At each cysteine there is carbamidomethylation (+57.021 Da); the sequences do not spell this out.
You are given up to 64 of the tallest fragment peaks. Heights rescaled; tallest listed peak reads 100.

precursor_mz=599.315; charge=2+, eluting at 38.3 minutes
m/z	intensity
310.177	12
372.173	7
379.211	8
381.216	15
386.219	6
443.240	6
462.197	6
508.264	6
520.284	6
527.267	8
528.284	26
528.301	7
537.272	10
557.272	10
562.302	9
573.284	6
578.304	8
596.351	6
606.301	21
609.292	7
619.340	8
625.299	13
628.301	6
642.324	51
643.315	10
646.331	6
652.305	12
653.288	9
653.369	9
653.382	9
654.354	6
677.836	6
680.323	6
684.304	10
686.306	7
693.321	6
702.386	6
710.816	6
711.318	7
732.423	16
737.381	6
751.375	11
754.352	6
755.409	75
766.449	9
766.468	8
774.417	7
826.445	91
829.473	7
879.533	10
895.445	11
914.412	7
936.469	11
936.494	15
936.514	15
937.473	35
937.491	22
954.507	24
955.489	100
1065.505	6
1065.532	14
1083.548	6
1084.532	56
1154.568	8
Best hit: IEQALNFAYK at M+1, more likely than not or IEQ[Deamidated]ALNFAYK, less likely or LEQ[Deamidated]ALNFAYK, less likely
Fragment annotation (top candidate): 310.177 [y2], 381.216 [y3], 528.284 [y4], 625.299 [y5-NH3], 642.324 [y5], 755.409 [y6], 826.445 [y7], 937.473 [y8-NH3], 954.507 [y8], 1065.532 [y9-H2O], 1083.548 [y9]

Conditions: This sample is of Chryseobacterium nematophagum origin. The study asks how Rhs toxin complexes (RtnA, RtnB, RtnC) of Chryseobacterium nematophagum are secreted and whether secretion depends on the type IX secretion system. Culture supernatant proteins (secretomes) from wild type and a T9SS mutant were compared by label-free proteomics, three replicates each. Conditions of this sample: material: culture supernatant (secreted proteins); genotype: wild type; time: overnight culture; extract: TCA precipitation. Peptides were generated by digestion with trypsin. Spectra were acquired on timsTOF HT.